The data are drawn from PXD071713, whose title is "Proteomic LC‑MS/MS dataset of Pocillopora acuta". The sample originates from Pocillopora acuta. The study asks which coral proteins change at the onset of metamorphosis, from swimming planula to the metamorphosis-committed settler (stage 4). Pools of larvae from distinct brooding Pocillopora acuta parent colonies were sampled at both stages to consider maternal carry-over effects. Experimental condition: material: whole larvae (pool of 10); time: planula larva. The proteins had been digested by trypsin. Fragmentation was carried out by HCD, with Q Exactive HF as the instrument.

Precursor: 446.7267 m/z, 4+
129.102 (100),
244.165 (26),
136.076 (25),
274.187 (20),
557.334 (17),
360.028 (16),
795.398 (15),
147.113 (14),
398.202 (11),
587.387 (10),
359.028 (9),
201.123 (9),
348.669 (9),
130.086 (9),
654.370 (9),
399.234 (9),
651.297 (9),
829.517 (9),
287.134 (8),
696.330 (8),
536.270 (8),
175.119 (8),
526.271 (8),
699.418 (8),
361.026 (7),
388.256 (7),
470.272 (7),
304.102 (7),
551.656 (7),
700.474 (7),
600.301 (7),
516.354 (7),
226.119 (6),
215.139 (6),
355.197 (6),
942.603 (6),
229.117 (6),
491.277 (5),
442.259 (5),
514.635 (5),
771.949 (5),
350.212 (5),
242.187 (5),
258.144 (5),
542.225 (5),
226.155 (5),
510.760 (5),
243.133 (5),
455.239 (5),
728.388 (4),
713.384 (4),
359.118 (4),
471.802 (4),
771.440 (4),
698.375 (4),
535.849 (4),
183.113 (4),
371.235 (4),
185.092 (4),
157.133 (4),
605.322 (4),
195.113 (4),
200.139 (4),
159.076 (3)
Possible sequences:
  KSDDIHVPQLDYEPK - 99%
Chemical formula: C79H122N20O27; Error: -0.6 ppm; Share of listed intensity explained: 43%; Cleavages seen: 7 of 14; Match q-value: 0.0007; Protein match: Uncharacterized protein (pdam_00015710, A0A3M6TVH5); Position in protein: 273-287; Measured neutral mass: 1782.878 Da; Stretches of unproven order: K1-H6, P8-Q9, Y12-E13
Ions assigned: 147.113 = y1, 244.165 = y2, 536.270 = y4, 651.297 = y5, 696.330 = b6, 348.669 = b6(2+), 795.398 = b7, 398.202 = b7(2+), 510.760 = b9(2+), 129.102 = y1-H2O, 130.086 = y1-NH3, 226.155 = y2-H2O, 355.197 = y3-H2O, 136.076 = immonium Y